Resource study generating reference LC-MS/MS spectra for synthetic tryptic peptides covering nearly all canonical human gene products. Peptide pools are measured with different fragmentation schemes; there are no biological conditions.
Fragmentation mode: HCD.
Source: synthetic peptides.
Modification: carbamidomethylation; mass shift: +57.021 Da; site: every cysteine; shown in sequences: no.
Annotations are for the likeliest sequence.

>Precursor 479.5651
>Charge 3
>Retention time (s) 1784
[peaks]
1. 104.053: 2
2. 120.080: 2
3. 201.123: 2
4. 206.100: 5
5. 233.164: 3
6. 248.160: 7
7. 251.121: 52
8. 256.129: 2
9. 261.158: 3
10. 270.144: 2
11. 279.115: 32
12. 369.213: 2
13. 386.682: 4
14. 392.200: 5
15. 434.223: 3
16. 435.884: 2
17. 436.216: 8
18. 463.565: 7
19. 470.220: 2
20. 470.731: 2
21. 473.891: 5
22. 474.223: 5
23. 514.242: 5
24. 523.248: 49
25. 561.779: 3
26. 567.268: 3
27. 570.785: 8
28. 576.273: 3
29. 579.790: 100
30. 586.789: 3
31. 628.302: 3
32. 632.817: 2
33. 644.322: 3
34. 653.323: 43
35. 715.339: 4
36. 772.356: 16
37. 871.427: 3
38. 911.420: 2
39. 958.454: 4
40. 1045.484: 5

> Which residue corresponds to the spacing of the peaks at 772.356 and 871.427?
The difference is 99.071, which corresponds to valine (V), residue mass 99.068.

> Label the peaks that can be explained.
m/z 104.053: immonium M
m/z 120.080: immonium F
m/z 201.123: internal LS
m/z 233.164: internal FL-CO
m/z 248.160: y2
m/z 251.121: a2
m/z 261.158: internal FL
m/z 279.115: b2
m/z 386.682: y8^2+
m/z 392.200: b3
m/z 434.223: y4
m/z 435.884: y13^3+
m/z 436.216: y9^2+
m/z 470.731: y10-H2O^2+
m/z 473.891: precursor-NH3^3+
m/z 474.223: precursor-NH3^3+ M+1
m/z 514.242: y11-H2O^2+
m/z 523.248: y11^2+
m/z 570.785: y12-H2O^2+
m/z 579.790: y12^2+
m/z 628.302: y6
m/z 644.322: y13-H2O^2+
m/z 653.323: y13^2+
m/z 715.339: y7
m/z 772.356: y8
m/z 871.427: y9
m/z 958.454: y10
m/z 1045.484: y11

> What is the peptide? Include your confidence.
MFLSSVGSGHGETK
Match confidence: confident